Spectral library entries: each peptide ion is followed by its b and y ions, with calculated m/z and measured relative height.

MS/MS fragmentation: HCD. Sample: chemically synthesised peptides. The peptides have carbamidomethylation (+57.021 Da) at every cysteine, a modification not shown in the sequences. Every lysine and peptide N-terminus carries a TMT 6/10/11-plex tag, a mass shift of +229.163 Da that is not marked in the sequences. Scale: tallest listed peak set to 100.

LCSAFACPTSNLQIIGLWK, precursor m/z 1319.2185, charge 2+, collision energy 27
343.254 : 20 b1
376.276 : 68 y1
503.285 : 14 b2
562.355 : 74 y2
661.354 : 50 b4
675.439 : 14 y3
732.461 : 100 y4
808.422 : 53 b5
845.545 : 51 y5
879.460 : 67 b6
958.629 : 27 y6
1039.490 : 99 b7
1086.687 : 20 y7
1598.947 : 39 y12
1758.977 : 19 y13

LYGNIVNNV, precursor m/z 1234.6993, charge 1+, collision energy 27
232.129 : 1 y2
343.254 : 20 b1
346.172 : 3 y3
506.318 : 32 b2
558.325 : 1 y5
563.339 : 12 b3
677.382 : 50 b4
729.389 : 2 y7
790.466 : 95 b5
889.534 : 100 b6
892.452 : 11 y8
1003.577 : 47 b7
1117.620 : 38 b8

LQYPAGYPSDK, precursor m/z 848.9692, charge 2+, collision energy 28
343.254 : 38 b1
376.276 : 92 y1
471.313 : 73 b2
491.303 : 7 y2
532.285 : 5 y8^2
578.335 : 2 y3
613.816 : 4 y9^2
634.376 : 100 b3
675.387 : 76 y4
677.846 : 3 y10^2
731.429 : 5 b4
802.466 : 12 b5
838.451 : 8 y5
859.488 : 11 b6
895.472 : 19 y6
966.509 : 5 y7
1022.551 : 28 b7
1063.562 : 76 y8
1226.625 : 15 y9
1321.663 : 22 b10
1354.684 : 6 y10

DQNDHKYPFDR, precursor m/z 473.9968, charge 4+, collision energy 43
175.119 : 100 y1
267.637 : 5 y4^2
290.146 : 8 y2
345.197 : 40 b1
399.552 : 7 b6^3
420.196 : 20 b5^2
437.214 : 12 y3
453.907 : 2 b7^3
473.256 : 26 b2
527.798 : 20 y6^2
534.267 : 55 y4
535.281 : 14 b9^3
587.299 : 16 b3
596.327 : 8 y7^2
598.825 : 2 b6^2
653.841 : 2 y8^2
697.330 : 18 y5
702.326 : 58 b4
839.385 : 2 b5

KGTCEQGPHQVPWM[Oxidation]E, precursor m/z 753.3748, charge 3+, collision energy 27
148.060 : 2 y1
295.096 : 14 y2
481.175 : 5 y3
517.789 : 2 b5^2
578.228 : 59 y4
581.818 : 3 b6^2
610.329 : 5 b7^2
658.855 : 2 b8^2
677.296 : 5 y5
727.385 : 28 b9^2
791.414 : 78 b10^2
840.948 : 100 b11^2
889.475 : 1 b12^2
982.514 : 3 b13^2
1034.570 : 1 b5
1162.629 : 1 b6
1219.651 : 1 b7